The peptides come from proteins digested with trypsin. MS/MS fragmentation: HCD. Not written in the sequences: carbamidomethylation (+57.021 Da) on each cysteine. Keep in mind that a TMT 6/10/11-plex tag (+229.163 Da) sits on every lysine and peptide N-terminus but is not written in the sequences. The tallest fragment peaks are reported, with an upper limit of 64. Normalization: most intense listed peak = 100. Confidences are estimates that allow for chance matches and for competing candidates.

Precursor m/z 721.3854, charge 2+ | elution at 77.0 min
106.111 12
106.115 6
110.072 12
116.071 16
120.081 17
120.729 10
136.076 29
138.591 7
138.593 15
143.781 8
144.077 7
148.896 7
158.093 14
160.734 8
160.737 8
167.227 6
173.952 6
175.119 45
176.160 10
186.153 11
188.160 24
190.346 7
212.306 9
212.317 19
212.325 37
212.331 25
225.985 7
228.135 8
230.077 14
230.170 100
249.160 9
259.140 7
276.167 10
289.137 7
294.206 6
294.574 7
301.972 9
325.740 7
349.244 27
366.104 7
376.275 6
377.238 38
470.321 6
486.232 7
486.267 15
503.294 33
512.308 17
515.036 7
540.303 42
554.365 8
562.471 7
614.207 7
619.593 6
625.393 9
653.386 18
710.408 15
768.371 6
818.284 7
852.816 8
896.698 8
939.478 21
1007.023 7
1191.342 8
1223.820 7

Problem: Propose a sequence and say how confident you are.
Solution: FYLGNDNLTR
Confidence: 0.99

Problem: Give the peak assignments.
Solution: 230.17 = intact tag, 175.12 = y1, 540.30 = b2, 377.24 = b1, 503.29 = y4, 136.08 = imm. Y, 349.24 = a1, 939.48 = b6, 653.39 = b3, 120.08 = imm. F, 512.31 = a2, 710.41 = b4, 486.27 = y4-NH3, 158.09 = y1-NH3, 276.17 = y2, 625.39 = a3, 259.14 = y2-NH3